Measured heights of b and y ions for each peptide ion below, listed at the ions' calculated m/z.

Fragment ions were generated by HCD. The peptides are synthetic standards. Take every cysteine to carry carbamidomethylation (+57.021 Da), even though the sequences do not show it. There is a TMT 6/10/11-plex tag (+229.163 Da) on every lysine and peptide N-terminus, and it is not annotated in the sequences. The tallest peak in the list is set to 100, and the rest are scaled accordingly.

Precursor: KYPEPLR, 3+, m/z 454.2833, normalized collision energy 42
	Ion at 175.12, int. 100 y1
	Ion at 288.20, int. 3 y2
	Ion at 294.22, int. 36 b1++
	Ion at 306.18, int. 1 y5++
	Ion at 375.75, int. 76 b2++
	Ion at 385.26, int. 58 y3
	Ion at 424.28, int. 4 b3++
	Ion at 488.80, int. 53 b4++
	Ion at 514.30, int. 3 y4
	Ion at 537.32, int. 10 b5++
	Ion at 587.43, int. 4 b1
	Ion at 593.87, int. 4 b6++
	Ion at 611.35, int. 15 y5
	Ion at 750.49, int. 2 b2
	Ion at 774.41, int. 6 y6
	Ion at 976.59, int. 1 b4

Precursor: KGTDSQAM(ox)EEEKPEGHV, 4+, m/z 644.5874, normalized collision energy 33
	Ion at 255.15, int. 23 y2
	Ion at 312.17, int. 23 y3
	Ion at 430.77, int. 46 b4++
	Ion at 448.26, int. 8 y6++
	Ion at 512.78, int. 8 y7++
	Ion at 573.83, int. 31 b7++
	Ion at 647.35, int. 8 b8++
	Ion at 680.03, int. 100 b12+++
	Ion at 711.87, int. 8 b9++
	Ion at 712.38, int. 8 b13+++
	Ion at 755.39, int. 31 b14+++
	Ion at 774.40, int. 31 b15+++
	Ion at 776.39, int. 8 b10++
	Ion at 840.91, int. 8 b11++

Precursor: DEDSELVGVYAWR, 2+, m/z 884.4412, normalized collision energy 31
	Ion at 175.12, int. 32 y1
	Ion at 345.20, int. 19 b1
	Ion at 432.24, int. 6 y3
	Ion at 474.24, int. 14 b2
	Ion at 589.27, int. 74 b3
	Ion at 595.30, int. 13 y4
	Ion at 676.30, int. 9 b4
	Ion at 751.39, int. 30 y6
	Ion at 805.34, int. 42 b5
	Ion at 850.46, int. 19 y7
	Ion at 918.43, int. 49 b6
	Ion at 963.54, int. 28 y8
	Ion at 1017.49, int. 46 b7
	Ion at 1074.52, int. 42 b8
	Ion at 1092.58, int. 7 y9
	Ion at 1173.58, int. 42 b9
	Ion at 1179.62, int. 100 y10
	Ion at 1294.64, int. 28 y11
	Ion at 1336.65, int. 14 b10
	Ion at 1407.68, int. 28 b11
	Ion at 1423.69, int. 34 y12
	Ion at 1593.76, int. 13 b12

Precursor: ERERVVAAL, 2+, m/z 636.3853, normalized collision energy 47
	Ion at 132.10, int. 89 y1
	Ion at 203.14, int. 75 y2
	Ion at 274.18, int. 6 y3
	Ion at 359.21, int. 64 b1
	Ion at 400.73, int. 100 b4++
	Ion at 450.27, int. 25 b5++
	Ion at 499.80, int. 42 b6++
	Ion at 515.31, int. 42 b2
	Ion at 535.32, int. 28 b7++
	Ion at 570.84, int. 19 b8++
	Ion at 644.36, int. 56 b3
	Ion at 757.46, int. 19 y7
	Ion at 800.46, int. 11 b4

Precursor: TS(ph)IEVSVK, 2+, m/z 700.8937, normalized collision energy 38
	Ion at 331.22, int. 64 b1
	Ion at 376.28, int. 100 y1
	Ion at 475.34, int. 29 y2
	Ion at 498.22, int. 15 b2
	Ion at 562.38, int. 64 y3
	Ion at 611.30, int. 2 b3
	Ion at 740.34, int. 11 b4
	Ion at 790.49, int. 31 y5
	Ion at 839.41, int. 5 b5
	Ion at 903.57, int. 22 y6
	Ion at 1070.57, int. 1 y7

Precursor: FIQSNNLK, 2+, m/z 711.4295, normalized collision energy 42
	Ion at 376.28, int. 47 y1
	Ion at 377.24, int. 100 b1
	Ion at 489.36, int. 17 y2
	Ion at 490.32, int. 34 b2
	Ion at 603.40, int. 10 y3
	Ion at 618.38, int. 22 b3
	Ion at 705.41, int. 8 b4
	Ion at 717.45, int. 8 y4
	Ion at 804.48, int. 12 y5
	Ion at 819.46, int. 9 b5
	Ion at 932.54, int. 6 y6
	Ion at 933.50, int. 11 b6
	Ion at 1045.62, int. 4 y7
	Ion at 1046.58, int. 5 b7